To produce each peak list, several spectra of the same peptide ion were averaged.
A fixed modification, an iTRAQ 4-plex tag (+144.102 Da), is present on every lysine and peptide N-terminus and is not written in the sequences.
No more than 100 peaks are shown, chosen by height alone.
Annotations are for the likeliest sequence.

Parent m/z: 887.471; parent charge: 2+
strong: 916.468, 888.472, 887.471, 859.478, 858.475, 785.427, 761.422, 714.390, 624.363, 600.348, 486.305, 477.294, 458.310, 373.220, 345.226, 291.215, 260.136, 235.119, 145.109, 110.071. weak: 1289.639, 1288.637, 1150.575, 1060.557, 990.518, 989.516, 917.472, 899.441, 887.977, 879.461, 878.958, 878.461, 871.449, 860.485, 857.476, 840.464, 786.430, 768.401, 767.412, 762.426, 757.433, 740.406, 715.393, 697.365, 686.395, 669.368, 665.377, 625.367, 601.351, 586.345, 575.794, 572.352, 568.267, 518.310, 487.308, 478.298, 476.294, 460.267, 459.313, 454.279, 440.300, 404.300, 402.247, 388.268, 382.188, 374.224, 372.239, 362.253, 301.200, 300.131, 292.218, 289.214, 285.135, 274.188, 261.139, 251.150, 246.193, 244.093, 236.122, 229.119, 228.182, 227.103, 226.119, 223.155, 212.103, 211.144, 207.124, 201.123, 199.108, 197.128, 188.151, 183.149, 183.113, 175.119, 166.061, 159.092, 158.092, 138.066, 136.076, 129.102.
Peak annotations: 291.215 is y1+ +K, 477.294 is y2+ +W, 624.363 is y3+ +F, 761.422 is y4+ +H, 858.475 is y5+ +P, 989.516 is y6+ +M, 1060.557 is y7+ +A, 1288.637 is y9+ +NN, 260.136 is b1+ +D, 373.220 is b2+ +L, 486.305 is b3+ +L, 600.348 is b4+ +N, 714.390 is b5+ +N, 785.427 is b6+ +A, 916.468 is b7+ +M, 1150.575 is b9+ +PH, 575.794 is b9++, 274.188 is y1-NH3+, 460.267 is y2-NH3+, 697.365 is b5-NH3+, 767.412 is b6-H2O+, 768.401 is b6-NH3+, 899.441 is b7-NH3+, 345.226 is a2+, 458.310 is a3+, 572.352 is a4+, 686.395 is a5+, 757.433 is a6+, 888.472 is a7+, 878.461 is precursor-H2O++, 878.958 is precursor-NH3++, 887.471 is precursor++, 207.124 is int PH-CO, 235.119 is int PH, 285.135 is int HF, 300.131 is int NNA, 382.188 is int PHF, 568.267 is int PHFW, 110.071 is immonium H, 159.092 is immonium W, 145.109 is cleaved tag, 236.122 is int PH isotope, 261.139 is b1+ isotope, 292.218 is y1+ isotope, 374.224 is b2+ isotope, 459.313 is a3+ isotope, 478.298 is y2+ isotope, 487.308 is b3+ isotope, 601.351 is b4+ isotope, 625.367 is y3+ isotope, 715.393 is b5+ isotope, 762.426 is y4+ isotope, 786.430 is b6+ isotope, 859.478 is y5+ isotope, 860.485 is y5+ 2nd isotope, 879.461 is precursor-NH3++ isotope, 887.977 is precursor++ isotope, 917.472 is b7+ isotope, 990.518 is y6+ isotope, 1289.639 is y9+ isotope
Possible peptides: {"DLLNNAMPHFWK": "99%"}
Explained intensity: 81%; Order taken from the database: none

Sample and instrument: Origin (species): Plasmodium falciparum. The method of fragmentation was HCD.